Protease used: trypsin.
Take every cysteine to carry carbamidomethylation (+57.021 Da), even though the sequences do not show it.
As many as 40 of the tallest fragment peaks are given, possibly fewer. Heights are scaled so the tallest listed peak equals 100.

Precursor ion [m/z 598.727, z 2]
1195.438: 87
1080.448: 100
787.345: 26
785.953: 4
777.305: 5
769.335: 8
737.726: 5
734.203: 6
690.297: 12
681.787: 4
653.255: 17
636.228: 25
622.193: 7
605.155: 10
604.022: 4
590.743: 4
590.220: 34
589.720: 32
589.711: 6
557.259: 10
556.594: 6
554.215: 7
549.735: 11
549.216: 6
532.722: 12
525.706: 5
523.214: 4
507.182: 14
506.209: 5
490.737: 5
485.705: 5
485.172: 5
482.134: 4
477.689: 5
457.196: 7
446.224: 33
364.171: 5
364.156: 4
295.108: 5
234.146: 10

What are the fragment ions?
y2 = 234.146, y4 = 446.224, y6 = 690.297, y7 = 787.345, b6 = 622.193, y5-H2O = 557.259, y7-H2O = 769.335, y9-H3PO4++ = 457.196, y10-H3PO4++ = 485.705, b6-NH3 = 605.155, b7-H3PO4 = 653.255, b7-NH3 = 734.203, prec-H3PO4++ = 549.735, prec-H2O++ = 589.720, prec-NH3++ = 590.220, internal PDEPD = 554.215

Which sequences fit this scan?
QGGS(ph)PDEPDSK
Reliability: 99%

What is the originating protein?
A-kinase anchor protein 8-like (AKAP8L, Q9ULX6), residues 280 to 290.